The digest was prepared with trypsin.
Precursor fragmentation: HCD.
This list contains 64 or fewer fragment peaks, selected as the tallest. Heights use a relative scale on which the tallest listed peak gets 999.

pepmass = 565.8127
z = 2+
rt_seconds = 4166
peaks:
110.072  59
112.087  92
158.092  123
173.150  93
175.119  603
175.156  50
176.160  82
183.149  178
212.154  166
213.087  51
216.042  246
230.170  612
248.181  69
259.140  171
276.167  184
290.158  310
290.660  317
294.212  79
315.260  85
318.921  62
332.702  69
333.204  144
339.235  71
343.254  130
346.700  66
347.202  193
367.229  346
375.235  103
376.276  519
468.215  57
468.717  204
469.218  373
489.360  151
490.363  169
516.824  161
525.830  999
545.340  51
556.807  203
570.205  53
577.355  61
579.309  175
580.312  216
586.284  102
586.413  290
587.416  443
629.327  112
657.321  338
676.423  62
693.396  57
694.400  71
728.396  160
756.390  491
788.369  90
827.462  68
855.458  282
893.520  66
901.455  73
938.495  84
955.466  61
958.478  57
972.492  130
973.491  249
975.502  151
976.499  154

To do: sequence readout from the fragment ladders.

The precursor has m/z 565.8127 and charge 2+, which gives a neutral mass of 1129.611 Da.

In the y series, reading runs from the C-terminus and begins at water plus a proton (19.018):
y1 175.119: +156.101 = R
y2 276.167: +101.048 = T
y3 375.235: +99.068 = V
y5 545.340: +170.105 = perhaps A + V, or G + L/I (order unknown)
y6 788.369: +243.029 = Y(+79.97)
Gap between the last y ion and the whole peptide (MH+): 342.25 = L/I with the terminal +229.16

b series from the N-terminal end, starting value H+ (1.007):
b1 343.254: +342.247 = L/I with the terminal +229.16
b2 586.284: +243.030 = Y(+79.97)
b3 657.321: +71.037 = A
b4 756.390: +99.069 = V
b5 855.458: +99.068 = V
The gap from the last b ion to the whole peptide (MH+, less water) is 257.15, which corresponds to perhaps R + T (order unknown)

Calculated mass 1129.610 Da; matched peptide [+229.1629]-LY[+79.9663]AVVTR. These steps cannot tell L from I.

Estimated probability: 0.99
Labelled peaks: 112.09 Imm-R-NH3, 158.09 y1-NH3, 175.12 y1, 216.04 Imm-Y(ph), 230.17 tag ion, 259.14 y2-NH3, 276.17 y2, 315.26 a1, 343.25 b1, 375.24 y3, 516.82 parent-H3PO4++, 545.34 y5, 556.81 parent-H2O++, 586.28 b2, 629.33 a3, 657.32 b3, 728.40 a4, 756.39 b4, 788.37 y6, 827.46 a5, 855.46 b5, 938.50 b6-H2O